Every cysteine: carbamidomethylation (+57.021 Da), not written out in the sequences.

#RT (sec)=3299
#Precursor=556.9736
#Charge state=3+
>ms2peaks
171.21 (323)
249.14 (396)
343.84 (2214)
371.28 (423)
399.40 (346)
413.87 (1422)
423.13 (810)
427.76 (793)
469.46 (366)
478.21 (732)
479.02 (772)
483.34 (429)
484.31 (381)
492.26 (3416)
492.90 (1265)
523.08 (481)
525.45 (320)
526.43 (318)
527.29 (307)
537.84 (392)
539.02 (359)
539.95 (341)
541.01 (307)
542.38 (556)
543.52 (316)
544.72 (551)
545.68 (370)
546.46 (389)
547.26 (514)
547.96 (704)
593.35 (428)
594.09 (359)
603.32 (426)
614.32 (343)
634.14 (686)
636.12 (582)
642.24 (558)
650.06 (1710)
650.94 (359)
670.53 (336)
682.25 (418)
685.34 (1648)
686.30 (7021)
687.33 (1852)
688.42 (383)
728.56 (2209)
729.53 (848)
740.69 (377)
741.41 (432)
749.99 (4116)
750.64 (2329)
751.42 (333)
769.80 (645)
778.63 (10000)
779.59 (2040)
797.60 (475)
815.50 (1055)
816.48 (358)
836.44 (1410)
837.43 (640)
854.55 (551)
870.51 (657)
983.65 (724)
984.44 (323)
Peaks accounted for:
- y6+, 686.30
- y6++, 343.84
- y7+ +E, 815.50
- y10++ +RDV, 593.35
- y11++ +L, 650.06
- y12++ +A, 685.34
- y13++ +E, 749.99
- y14++ +G, 778.63
- b2+ +IG, 171.21
- b4+ +EA, 371.28
- b8+, 854.55
- b9+ +E, 983.65
- b9++, 492.26
- b8-H2O+, 836.44
- y6+ isotope, 687.33
- y7+ isotope, 816.48
- b8-H2O+ isotope, 837.43
Likeliest peptide: IGEALRDVEPDDLVK, probability 99%
Modified residues: none
Chemical formula: C72H121N19O26
Explained intensity: 57%
Precursor neutral mass: 1667.899 Da
Residues whose order the peaks leave open: R6-V8, P10-K15

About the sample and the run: Recorded for this sample: organism: Azotobacter chroococcum; strain: NCIMB 8003; material: cells. The proteins had been digested by trypsin. Fragment spectra were generated by CID and measured on Orbitrap Fusion. Low-resolution MS/MS; allow 0.5 m/z on fragment masses.